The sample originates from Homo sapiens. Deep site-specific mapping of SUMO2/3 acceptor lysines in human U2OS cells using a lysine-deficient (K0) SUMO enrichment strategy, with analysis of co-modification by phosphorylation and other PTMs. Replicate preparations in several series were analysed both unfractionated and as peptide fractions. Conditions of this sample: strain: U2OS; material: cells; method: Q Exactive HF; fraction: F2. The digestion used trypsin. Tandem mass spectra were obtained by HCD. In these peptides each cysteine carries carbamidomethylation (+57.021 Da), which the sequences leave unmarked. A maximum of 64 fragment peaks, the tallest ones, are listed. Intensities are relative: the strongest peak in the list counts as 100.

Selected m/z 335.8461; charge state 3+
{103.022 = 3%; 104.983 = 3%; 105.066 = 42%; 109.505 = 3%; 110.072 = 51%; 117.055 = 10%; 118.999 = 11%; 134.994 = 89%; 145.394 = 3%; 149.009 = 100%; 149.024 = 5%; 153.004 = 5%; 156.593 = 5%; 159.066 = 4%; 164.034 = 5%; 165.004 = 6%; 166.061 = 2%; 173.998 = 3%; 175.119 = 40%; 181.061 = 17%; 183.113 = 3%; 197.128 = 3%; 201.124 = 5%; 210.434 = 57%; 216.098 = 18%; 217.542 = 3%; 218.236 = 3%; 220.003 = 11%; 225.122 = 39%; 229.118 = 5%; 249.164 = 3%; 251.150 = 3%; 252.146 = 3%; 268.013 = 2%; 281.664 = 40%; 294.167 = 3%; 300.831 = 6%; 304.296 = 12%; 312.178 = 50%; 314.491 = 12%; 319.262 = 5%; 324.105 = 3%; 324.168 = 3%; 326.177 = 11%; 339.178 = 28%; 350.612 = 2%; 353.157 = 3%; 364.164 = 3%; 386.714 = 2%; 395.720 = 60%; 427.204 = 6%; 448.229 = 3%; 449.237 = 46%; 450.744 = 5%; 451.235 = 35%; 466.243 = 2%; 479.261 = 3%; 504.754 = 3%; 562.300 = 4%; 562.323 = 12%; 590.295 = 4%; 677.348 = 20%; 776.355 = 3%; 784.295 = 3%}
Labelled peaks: 110.072 imm. H | 156.593 y_2++ | 175.119 y_1 | 201.124 LD-CO internal | 216.098 b_2 | 225.122 y_3++ | 229.118 LD internal | 251.150 IH internal | 281.664 y_4++ | 294.167 y_2-H2O | 312.178 y_2 | 339.178 y_5++ | 386.714 y_6-H2O++ | 395.720 y_6++ | 449.237 y_3 | 450.744 y_7-H2O++ | 451.235 y_7-NH3++ | 479.261 LDIH internal | 562.323 y_4 | 677.348 y_5
Proposed peptides:
1. SQLDIHHR	firm
Theoretical neutral mass: 1004.5152 Da
Error: +1.3 ppm
Share of listed intensity explained: 49%
Backbone bonds with an ion: 6 of 7
Source protein: Zinc finger protein 175 (ZNF175, Q9Y473)
Precursor neutral mass: 1004.516 Da